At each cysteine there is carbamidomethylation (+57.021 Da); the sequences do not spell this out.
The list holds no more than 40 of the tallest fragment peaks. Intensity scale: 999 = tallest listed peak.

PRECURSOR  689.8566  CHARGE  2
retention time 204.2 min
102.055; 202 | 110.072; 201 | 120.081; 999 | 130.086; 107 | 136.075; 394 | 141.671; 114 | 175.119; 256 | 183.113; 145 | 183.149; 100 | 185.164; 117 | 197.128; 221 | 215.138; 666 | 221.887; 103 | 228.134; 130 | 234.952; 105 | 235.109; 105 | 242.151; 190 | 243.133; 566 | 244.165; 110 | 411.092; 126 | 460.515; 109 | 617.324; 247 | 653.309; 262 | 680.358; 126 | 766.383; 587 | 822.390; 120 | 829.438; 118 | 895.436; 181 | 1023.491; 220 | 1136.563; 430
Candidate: ELLQELAEFMR
P(correct): 99%
Could also be: none
Modified residues: none | Monoisotopic mass: 1377.6962 Da | Error: +1.7 ppm | Intensity explained: 62% | Protein: Rho GTPase-activating protein 4 (ARHGAP4, P98171) | Position in protein: 44-54 | Observed mass: 1377.699 Da
Peak labels: 102.055 a1, 120.081 immonium F, 175.119 y1, 215.138 a2, 242.151 internal-LQ, 243.133 b2, 653.309 y5, 766.383 y6, 895.436 y7, 1023.491 y8, 1136.563 y9

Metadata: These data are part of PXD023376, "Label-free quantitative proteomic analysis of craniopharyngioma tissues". The sample originates from Homo sapiens. Digestion: trypsin. Acquisition details: instrument Q Exactive Plus, fragmentation HCD.